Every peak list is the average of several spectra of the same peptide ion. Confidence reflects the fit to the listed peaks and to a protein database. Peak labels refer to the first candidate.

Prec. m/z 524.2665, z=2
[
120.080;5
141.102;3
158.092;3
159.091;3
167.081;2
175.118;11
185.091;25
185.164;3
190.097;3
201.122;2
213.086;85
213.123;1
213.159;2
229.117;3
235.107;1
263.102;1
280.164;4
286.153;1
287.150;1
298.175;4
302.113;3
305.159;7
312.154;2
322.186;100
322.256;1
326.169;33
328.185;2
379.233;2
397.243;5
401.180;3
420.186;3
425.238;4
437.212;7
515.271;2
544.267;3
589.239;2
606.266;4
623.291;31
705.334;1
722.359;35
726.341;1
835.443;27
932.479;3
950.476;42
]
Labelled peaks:
ion	m/z
y1 +R	175.118
y2 +F	322.186
y3 +D	437.212
y4 +W	623.291
y5 +V	722.359
y6 +I	835.443
y7 +D	950.476
b2 +PD	213.086
b3 +I	326.169
b4 +V	425.238
b6 +WD	726.341
y1-NH3	158.092
y2-NH3	305.159
y3-NH3	420.186
y4-NH3	606.266
y5-NH3	705.334
a2	185.091
a3	298.175
a4	397.243
internal-IV-CO	185.164
internal-DI-CO	201.122
internal-IV	213.159
internal-DI	229.117
internal-DF-CO	235.107
internal-DF	263.102
internal-VW	286.153
internal-WD	302.113
internal-DIV	328.185
internal-VWD	401.180
immonium F	120.080
immonium W	159.091
Likeliest peptide: PDIVWDFR
Probability: 99%
PTMs: none
Share of listed intensity explained: 94%
Cleavages seen: 7 of 7
Order not shown by the fragments: none

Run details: In terms of species, the sample is from Escherichia coli. Fragmentation | HCD.